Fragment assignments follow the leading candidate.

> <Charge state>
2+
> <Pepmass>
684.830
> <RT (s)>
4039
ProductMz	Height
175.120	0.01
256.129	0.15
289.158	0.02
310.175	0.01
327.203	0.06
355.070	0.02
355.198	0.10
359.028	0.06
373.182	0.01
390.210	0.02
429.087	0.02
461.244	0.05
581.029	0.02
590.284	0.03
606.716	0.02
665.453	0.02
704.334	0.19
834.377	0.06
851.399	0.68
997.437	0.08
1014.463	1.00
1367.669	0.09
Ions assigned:
mz,ion
175.120,y1
289.158,y3
390.210,y4
461.244,y5
590.284,y6
704.334,y7
851.399,y8
1014.463,y9
256.129,b2
355.198,b3
373.182,y4-NH3
834.377,y8-NH3
997.437,y9-NH3
327.203,a3
Potential peptides:
- [Formyl]-INVYFNEATGGR, probability 85%
Mods: formylation on the N-terminus
Protein match: Tubulin beta-1/beta-2 chain (TUBB1, P04690)
Species: Chlamydomonas reinhardtii
Neutral mass: 1367.645 Da
Order not shown by the fragments: I1-N2

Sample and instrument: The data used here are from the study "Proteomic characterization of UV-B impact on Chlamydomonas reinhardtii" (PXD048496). Sampled organism(s): Chlamydomonas reinhardtii. The digestion used trypsin. These spectra were measured on Q Exactive HF.